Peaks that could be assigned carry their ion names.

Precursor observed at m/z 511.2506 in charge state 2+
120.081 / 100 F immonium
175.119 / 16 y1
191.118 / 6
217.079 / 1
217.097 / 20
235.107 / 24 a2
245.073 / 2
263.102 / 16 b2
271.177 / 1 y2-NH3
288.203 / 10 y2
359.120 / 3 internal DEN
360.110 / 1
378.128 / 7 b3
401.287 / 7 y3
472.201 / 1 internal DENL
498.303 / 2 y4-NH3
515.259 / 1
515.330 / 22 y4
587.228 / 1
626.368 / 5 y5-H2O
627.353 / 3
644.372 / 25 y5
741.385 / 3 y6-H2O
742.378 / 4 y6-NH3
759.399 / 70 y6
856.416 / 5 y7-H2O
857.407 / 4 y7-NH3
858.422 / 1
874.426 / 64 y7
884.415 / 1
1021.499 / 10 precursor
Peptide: FDDENLIR
Est. probability: 0.99
Other possibilities: none close
Calculated mass: 1020.4876 Da | Precursor mass error: -1.0 ppm | Explained intensity: 91% | Bond coverage: 7 of 7 | Order not shown by the fragments: none

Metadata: The sample was taken from Homo sapiens. The digest was prepared with trypsin. The fragments were produced by HCD.